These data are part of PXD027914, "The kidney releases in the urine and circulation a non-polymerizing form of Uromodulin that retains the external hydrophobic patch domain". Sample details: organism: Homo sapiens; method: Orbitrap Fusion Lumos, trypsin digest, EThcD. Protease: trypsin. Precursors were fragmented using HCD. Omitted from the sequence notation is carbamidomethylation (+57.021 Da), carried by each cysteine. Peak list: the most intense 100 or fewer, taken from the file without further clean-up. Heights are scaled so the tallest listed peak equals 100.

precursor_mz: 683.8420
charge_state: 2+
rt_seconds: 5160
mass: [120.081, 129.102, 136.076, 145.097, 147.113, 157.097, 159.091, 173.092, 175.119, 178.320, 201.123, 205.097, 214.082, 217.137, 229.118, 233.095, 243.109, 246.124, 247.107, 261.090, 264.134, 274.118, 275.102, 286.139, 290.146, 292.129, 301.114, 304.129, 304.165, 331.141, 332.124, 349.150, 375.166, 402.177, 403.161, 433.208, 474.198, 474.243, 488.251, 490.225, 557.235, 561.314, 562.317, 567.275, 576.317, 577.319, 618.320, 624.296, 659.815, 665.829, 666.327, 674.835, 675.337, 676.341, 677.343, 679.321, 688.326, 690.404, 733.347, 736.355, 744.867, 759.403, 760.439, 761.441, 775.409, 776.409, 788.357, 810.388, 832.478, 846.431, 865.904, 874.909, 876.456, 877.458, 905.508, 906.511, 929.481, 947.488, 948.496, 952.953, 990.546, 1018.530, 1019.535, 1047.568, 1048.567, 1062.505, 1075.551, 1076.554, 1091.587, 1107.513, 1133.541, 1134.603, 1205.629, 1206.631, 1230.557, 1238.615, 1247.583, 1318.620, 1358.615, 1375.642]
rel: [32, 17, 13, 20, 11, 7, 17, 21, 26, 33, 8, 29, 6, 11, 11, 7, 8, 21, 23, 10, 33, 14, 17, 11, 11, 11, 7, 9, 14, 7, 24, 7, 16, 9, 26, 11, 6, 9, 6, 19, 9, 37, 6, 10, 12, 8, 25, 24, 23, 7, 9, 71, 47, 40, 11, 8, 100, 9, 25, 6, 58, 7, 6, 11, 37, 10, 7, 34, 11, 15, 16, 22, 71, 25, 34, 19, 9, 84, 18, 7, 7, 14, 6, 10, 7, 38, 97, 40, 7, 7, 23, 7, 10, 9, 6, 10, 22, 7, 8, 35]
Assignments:
175.119  y(1)
561.314  y(4)
775.409  y(6)
876.456  y(7)
947.488  y(8)
1018.530  y(9)
1075.551  y(10)
1238.615  y(11)
292.129  b(2)
349.150  b(3)
929.481  y(8)-H2O
274.118  b(2)-H2O
275.102  b(2)-NH3
331.141  b(3)-H2O
332.124  b(3)-NH3
402.177  b(4)-H2O
403.161  b(4)-NH3
474.198  b(5)-NH3
788.357  b(8)-H2O
264.134  a(2)
674.835  parent-H2O²⁺
136.076  Imm-Y
159.091  Imm-W
562.317  y(4) 13C
675.337  parent-H2O²⁺ 13C
776.409  y(6) 13C
877.458  y(7) 13C
948.496  y(8) 13C
1019.535  y(9) 13C
1076.554  y(10) 13C
Top candidate: QYGAATVDSWLR
Match probability: 99%
Lower-ranked matches: n/a
PTMs: none
Formula: C61H91N17O19
Mass error: +1.3 ppm
Cleavages seen: 8 of 11
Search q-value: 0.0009
Residues whose order the peaks leave open: V7-D8, S9-L11